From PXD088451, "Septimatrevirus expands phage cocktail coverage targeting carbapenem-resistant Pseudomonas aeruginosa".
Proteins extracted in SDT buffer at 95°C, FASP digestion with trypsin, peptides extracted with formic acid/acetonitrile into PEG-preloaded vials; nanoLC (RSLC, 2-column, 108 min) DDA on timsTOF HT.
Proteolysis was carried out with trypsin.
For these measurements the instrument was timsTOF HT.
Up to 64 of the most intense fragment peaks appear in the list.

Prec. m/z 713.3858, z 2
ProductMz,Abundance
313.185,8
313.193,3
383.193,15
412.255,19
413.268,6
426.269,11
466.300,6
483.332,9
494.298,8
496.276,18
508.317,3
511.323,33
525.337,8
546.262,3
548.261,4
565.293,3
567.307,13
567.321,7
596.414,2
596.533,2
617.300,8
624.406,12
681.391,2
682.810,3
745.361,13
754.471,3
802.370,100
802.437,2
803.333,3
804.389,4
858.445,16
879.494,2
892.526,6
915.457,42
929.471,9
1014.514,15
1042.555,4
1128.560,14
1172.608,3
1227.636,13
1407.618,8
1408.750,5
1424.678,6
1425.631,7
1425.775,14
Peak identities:
mz,ion
313.185,internal-VVN
412.255,b4
426.269,internal-VNVI
494.298,b5-NH3
511.323,b5
596.414,a6
624.406,b6
802.370,y7
915.457,y8
1014.514,y9
1128.560,y10
1227.636,y11
1425.775,prec
Potential peptides:
1. VVVNVIPNTEGER	90%
Mass error: -3.7 ppm
Specificity: one end was not made by the enzyme